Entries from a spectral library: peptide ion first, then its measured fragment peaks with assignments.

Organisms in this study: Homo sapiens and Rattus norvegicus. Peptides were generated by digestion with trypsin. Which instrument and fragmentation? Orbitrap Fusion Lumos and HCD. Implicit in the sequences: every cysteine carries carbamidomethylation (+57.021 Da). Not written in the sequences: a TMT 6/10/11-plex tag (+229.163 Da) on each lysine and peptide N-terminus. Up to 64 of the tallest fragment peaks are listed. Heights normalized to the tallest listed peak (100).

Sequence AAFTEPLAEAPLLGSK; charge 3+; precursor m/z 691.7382
{102.055, 4.7} (imm E),
{120.082, 14.7} (imm F),
{136.077, 15.0},
{148.765, 6.0},
{148.771, 7.0},
{166.054, 6.3},
{173.093, 5.9},
{173.151, 4.0},
{175.120, 5.6},
{178.054, 16.4},
{178.335, 14.7},
{178.342, 13.2},
{183.151, 18.4},
{188.161, 5.5},
{201.089, 5.2},
{210.027, 11.2},
{211.146, 16.0},
{221.097, 40.2},
{229.188, 4.8},
{230.172, 100.0} (cleaved tag),
{230.180, 4.8},
{239.107, 8.6},
{245.182, 7.4},
{247.198, 28.4},
{248.182, 67.6},
{251.083, 4.2},
{256.151, 8.0},
{259.198, 5.8},
{263.193, 4.0},
{282.183, 6.5} (internal PLA),
{301.210, 5.5} (b1),
{312.121, 5.0},
{361.120, 4.4},
{365.148, 4.5},
{366.204, 4.2},
{371.194, 4.4},
{372.247, 5.9} (b2),
{376.278, 19.5} (y1),
{463.310, 6.6} (y2),
{472.301, 6.5},
{494.251, 25.0},
{519.314, 5.9} (b3),
{520.333, 27.9} (y3),
{541.348, 4.3},
{571.369, 6.7},
{588.288, 6.3},
{618.285, 4.9},
{620.364, 6.5} (b4),
{633.418, 20.4} (y4),
{684.455, 10.0},
{721.413, 7.6} (a5),
{746.500, 4.6} (y5),
{749.408, 54.4} (b5),
{843.555, 16.4} (y6),
{847.516, 4.0},
{959.548, 5.3} (b7),
{1030.591, 7.7} (b8),
{1159.625, 4.9} (b9),
{1225.655, 4.6},
{1545.701, 4.3},
{1555.644, 4.6},
{1781.107, 4.7},
{1925.365, 4.0},
{1937.213, 4.2}
Certainty: very strong, 99%

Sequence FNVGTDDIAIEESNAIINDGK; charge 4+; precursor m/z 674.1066
{102.055, 10.7} (imm E),
{110.072, 15.6},
{120.081, 13.3} (imm F),
{136.076, 14.3},
{175.120, 6.4},
{176.161, 6.1},
{178.337, 68.4},
{178.343, 17.7},
{188.161, 5.9},
{199.073, 7.1},
{202.084, 7.9},
{210.027, 19.8},
{221.097, 9.4},
{230.172, 100.0} (cleaved tag),
{243.136, 8.4},
{245.183, 6.3},
{247.199, 27.0},
{248.182, 63.7},
{256.151, 9.1},
{273.122, 6.4} (internal SNA),
{313.245, 6.8},
{370.197, 7.7},
{376.278, 40.2} (y1),
{377.241, 6.6} (b1),
{388.278, 5.7},
{433.300, 43.3} (y2),
{489.364, 7.6},
{491.284, 15.7} (b2),
{513.197, 7.8},
{538.114, 8.1},
{538.299, 7.8},
{539.343, 14.5},
{540.307, 8.1},
{542.310, 9.8},
{548.327, 21.4} (y3),
{549.387, 5.4},
{562.361, 5.9} (a3),
{589.321, 5.7},
{590.355, 15.8} (b3),
{592.354, 10.9},
{617.313, 6.7},
{635.324, 5.5},
{645.346, 6.2},
{647.375, 12.7} (b4),
{649.147, 7.4},
{656.364, 7.0},
{656.412, 5.8},
{656.454, 6.0},
{662.371, 32.1} (y4),
{667.158, 7.2},
{668.386, 5.7},
{682.355, 5.9},
{687.910, 6.5},
{702.410, 12.8},
{725.408, 18.8},
{737.439, 7.4},
{758.429, 5.8} (y5-NH3),
{775.455, 29.9} (y5),
{792.474, 7.1},
{798.387, 8.9},
{863.452, 9.8} (b6),
{977.482, 5.5},
{978.479, 64.9} (b7),
{1162.603, 17.8} (b9)
Certainty: very strong, 99%

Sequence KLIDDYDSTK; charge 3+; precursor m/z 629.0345
{110.072, 9.3},
{136.077, 24.3} (imm Y),
{173.151, 9.3},
{175.158, 6.0},
{186.154, 5.1},
{188.161, 6.8},
{213.089, 5.6},
{217.135, 5.9},
{230.172, 100.0} (cleaved tag),
{231.099, 5.8},
{247.199, 7.4},
{248.183, 6.2},
{280.222, 18.8},
{294.220, 27.4} (b1 2+),
{336.765, 30.7},
{350.762, 31.3} (b2 2+),
{376.279, 43.1} (y1),
{393.307, 16.6},
{407.305, 11.9} (b3 2+),
{430.309, 6.0},
{432.316, 6.5},
{459.280, 15.8},
{464.819, 47.9} (b4 2+),
{477.328, 17.7} (y2),
{486.341, 10.3},
{487.312, 5.8},
{489.364, 10.4},
{520.335, 5.2},
{522.333, 78.5} (b5 2+),
{564.360, 57.4} (y3),
{587.329, 29.2},
{587.433, 13.9} (b1),
{661.379, 29.6} (b7 2+),
{670.379, 5.2},
{679.388, 21.8} (y4),
{700.518, 9.8} (b2),
{704.896, 5.2} (b8 2+),
{718.370, 13.0},
{723.478, 9.8},
{771.505, 8.1},
{773.512, 7.6},
{774.512, 7.8},
{818.435, 5.7},
{842.453, 27.0} (y5),
{846.430, 14.8},
{863.995, 8.6},
{864.494, 21.2},
{885.534, 6.1},
{886.533, 9.2},
{888.541, 8.7},
{928.631, 8.8} (b4),
{957.481, 20.3} (y6),
{1043.660, 12.4} (b5),
{1072.509, 17.4} (y7),
{1164.627, 6.5},
{1166.631, 5.8},
{1167.637, 6.2},
{1185.594, 7.8} (y8),
{1298.678, 7.9} (y9),
{1321.751, 9.1} (b7),
{1568.854, 5.2},
{1570.853, 8.2},
{1574.869, 6.8},
{1576.865, 7.0}
Certainty: very strong, 99%

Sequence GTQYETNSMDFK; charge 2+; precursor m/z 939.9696
{103.022, 2.5},
{115.022, 4.8},
{123.989, 4.6},
{134.028, 4.4},
{134.994, 2.5},
{136.076, 2.3} (imm Y),
{160.044, 10.0},
{173.151, 3.7},
{176.021, 3.2},
{178.054, 100.0},
{178.339, 11.5},
{180.050, 6.6},
{186.154, 4.8},
{188.161, 4.2},
{192.016, 4.1},
{193.000, 3.5},
{210.027, 81.3},
{212.023, 4.8},
{230.115, 2.6},
{230.172, 48.4} (cleaved tag),
{248.182, 2.4},
{259.094, 3.1},
{259.198, 2.8} (a1),
{262.059, 7.3},
{278.036, 2.8},
{287.194, 9.4} (b1),
{330.132, 2.6},
{331.220, 6.1},
{344.215, 2.9},
{360.247, 7.3} (a2),
{376.278, 12.6} (y1),
{388.242, 10.0} (b2),
{405.268, 3.4},
{488.306, 8.9} (a3),
{516.302, 16.1} (b3),
{523.348, 25.4} (y2),
{596.336, 2.4},
{623.328, 5.3},
{624.331, 9.5},
{638.376, 6.0} (y3),
{651.371, 9.4} (a4),
{679.366, 7.8} (b4),
{697.385, 2.6},
{707.369, 2.7},
{724.375, 3.0},
{725.379, 10.8},
{769.415, 3.1} (y4),
{780.415, 7.1} (a5),
{782.400, 3.8},
{798.432, 6.9},
{808.411, 17.9} (b5),
{826.427, 5.6},
{856.450, 2.9} (y5),
{881.462, 2.2} (a6),
{909.458, 3.7} (b6),
{970.493, 2.8} (y6),
{1007.364, 3.0},
{1023.504, 5.4} (b7),
{1082.536, 2.6} (a8),
{1110.538, 3.3} (b8),
{1339.581, 2.2} (b10-NH3),
{1356.602, 4.2} (b10),
{1521.636, 2.2},
{1723.788, 2.9}
Certainty: very strong, 99%

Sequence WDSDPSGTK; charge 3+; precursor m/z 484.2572
{104.054, 3.1},
{110.072, 2.3},
{116.071, 1.8},
{139.088, 2.0},
{157.098, 10.3} (internal PS-CO),
{157.135, 1.6},
{167.083, 3.9} (internal PS-H2O),
{173.151, 2.6},
{175.120, 2.6},
{175.158, 1.6},
{176.161, 2.0},
{178.337, 3.8},
{185.057, 1.9},
{185.093, 5.4} (internal PS),
{186.154, 2.2},
{188.161, 2.7},
{224.105, 2.5},
{230.172, 50.0} (cleaved tag),
{232.142, 3.7},
{243.141, 1.7},
{244.160, 20.8},
{248.182, 5.5},
{258.673, 5.0} (y3-H2O 2+),
{300.655, 2.2},
{315.261, 1.8},
{331.211, 3.3},
{343.256, 1.8},
{371.218, 2.8},
{376.278, 33.8} (y1),
{388.258, 5.3} (a1),
{400.278, 2.7},
{402.221, 1.6},
{416.253, 9.5} (b1),
{431.717, 2.8},
{432.218, 4.5},
{433.279, 1.7},
{455.285, 1.6},
{459.316, 2.2} (y2-H2O),
{470.286, 2.7},
{471.316, 2.8},
{477.327, 14.9} (y2),
{516.338, 10.8} (y3-H2O),
{531.280, 36.9} (b2),
{533.346, 1.6},
{534.349, 40.5} (y3),
{553.763, 1.9},
{585.360, 3.8},
{586.344, 9.9},
{590.318, 4.7} (a3),
{600.302, 12.7} (b3-H2O),
{603.371, 19.0} (y4-H2O),
{613.355, 3.3},
{618.313, 14.6} (b3),
{621.381, 33.8} (y4),
{631.366, 12.7},
{635.340, 4.8},
{661.356, 12.7},
{687.336, 1.9},
{700.424, 3.7} (y5-H2O),
{715.326, 3.9} (b4-H2O),
{718.435, 3.9} (y5),
{732.337, 2.4},
{733.340, 100.0} (b4),
{962.461, 2.4}
Certainty: very strong, 99%

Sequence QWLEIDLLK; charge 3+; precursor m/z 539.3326
{102.056, 4.2} (imm E),
{119.958, 7.3},
{138.971, 4.2},
{149.046, 4.2},
{157.974, 7.3},
{159.093, 3.2} (imm W),
{167.057, 9.2},
{169.053, 3.6},
{173.151, 3.8},
{176.161, 4.5},
{178.340, 10.9},
{188.161, 4.4},
{197.130, 3.8},
{198.129, 3.1},
{201.125, 10.5} (internal ID-CO),
{221.097, 4.9},
{224.214, 7.1},
{225.125, 3.4},
{229.120, 8.0} (internal ID),
{229.168, 3.8},
{230.172, 100.0} (cleaved tag),
{245.183, 3.9} (y2 2+),
{247.198, 34.4},
{248.182, 26.5},
{256.151, 3.4},
{258.662, 7.4},
{259.198, 6.7},
{262.185, 72.8},
{272.659, 3.2},
{275.203, 3.7},
{289.209, 3.0},
{293.186, 3.6},
{293.223, 5.3},
{294.208, 3.7},
{299.064, 14.9},
{300.064, 17.1},
{301.060, 21.9},
{302.060, 11.8},
{315.204, 5.1},
{325.246, 3.0},
{330.236, 5.3} (a1),
{340.269, 3.7},
{346.975, 4.9},
{358.231, 34.4} (b1),
{361.027, 4.8},
{376.278, 72.6} (y1),
{397.304, 7.6},
{417.037, 4.6},
{418.037, 9.8},
{489.363, 55.7} (y2),
{516.317, 9.2} (a2),
{521.394, 28.1},
{522.390, 12.4},
{528.338, 3.7} (y7-NH3 2+),
{544.312, 42.0} (b2),
{602.448, 15.2} (y3),
{629.401, 4.7} (a3),
{657.397, 30.1} (b3),
{717.476, 16.9} (y4),
{758.443, 6.8} (a4),
{786.440, 52.9} (b4),
{830.560, 2.9} (y5),
{899.523, 3.4} (b5),
{1014.552, 31.7} (b6)
Certainty: very strong, 99%